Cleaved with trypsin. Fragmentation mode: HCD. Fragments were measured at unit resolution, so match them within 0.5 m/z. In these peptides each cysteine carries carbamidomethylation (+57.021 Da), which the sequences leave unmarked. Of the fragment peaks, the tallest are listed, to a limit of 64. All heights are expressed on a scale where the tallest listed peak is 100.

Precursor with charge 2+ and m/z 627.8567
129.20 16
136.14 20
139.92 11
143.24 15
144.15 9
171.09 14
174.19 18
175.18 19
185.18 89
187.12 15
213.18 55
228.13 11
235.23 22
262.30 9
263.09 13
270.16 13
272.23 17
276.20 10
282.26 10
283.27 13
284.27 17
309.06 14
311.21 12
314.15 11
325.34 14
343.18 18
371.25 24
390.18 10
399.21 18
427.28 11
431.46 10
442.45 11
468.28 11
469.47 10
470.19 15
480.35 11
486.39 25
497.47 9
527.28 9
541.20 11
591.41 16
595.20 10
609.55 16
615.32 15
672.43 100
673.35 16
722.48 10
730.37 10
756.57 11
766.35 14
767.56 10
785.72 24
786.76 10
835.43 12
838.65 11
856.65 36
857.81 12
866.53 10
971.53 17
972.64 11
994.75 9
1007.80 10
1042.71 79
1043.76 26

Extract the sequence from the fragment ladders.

Neutral precursor mass: 1253.699 Da, from m/z 627.8567 at charge 2+.

We read the y series from the C-terminus, starting from water plus a proton (19.018):
y1 175.18: +156.16 = R
y2 276.20: +101.02 = T
y4 486.39: +210.19 = a gap that could be L/I + P
y5 615.32: +128.93 = E
y6 672.43: +57.11 = G
y8 856.65: +184.22 = a gap that could be A + L/I, or P + S
y9 971.53: +114.88 = D
y10 1042.71: +71.18 = A
Whole peptide (MH+) minus the last y ion: 212.00 = a gap that could be D + P, or L/I + V

From a start of one proton (1.007), the b ions read from the N-terminal end:
b2 213.18: +212.17 = a gap that could be D + P, or L/I + V
b3 284.27: +71.09 = A
b4 399.21: +114.94 = D
b5 470.19: +70.98 = A
b? 866.53: +396.34 = a gap of unknown composition
The gap from the last b ion to the whole peptide (MH+, less water) is 370.17, which corresponds to a gap of unknown composition

Across the two ladders, b 470.19 to the complement of y 672.43: 113.09 = L/I
Across the two ladders, b 866.53 to the complement of y 486.39: 97.21 = P
Across the two ladders, b 866.53 to the complement of y 276.20: 112.98 = L/I

Reading, N- to C-terminus: [212.17 Da]ADALGEPLTR (unresolved stretches are given as masses). L = Leu or Ile.

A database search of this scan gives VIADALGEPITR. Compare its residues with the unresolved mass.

212.17 = VI (calculated 212.152)
Whole peptide: calculated 1253.698 Da, measured 1253.699.

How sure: 0.99
Fragment annotation: 672.43 = y6, 185.18 = a2, 1042.71 = y10, 213.18 = b2, 856.65 = y8, 1043.76 = y10 isotope, 486.39 = y4, 371.25 = a4 or y3-H2O, 175.18 = y1, 399.21 = b4, 284.27 = b3, 971.53 = y9, 673.35 = y6 isotope, 615.32 = y5, 470.19 = b5, 857.81 = y8 isotope, 972.64 = y9 isotope, 276.20 = y2, 866.53 = b9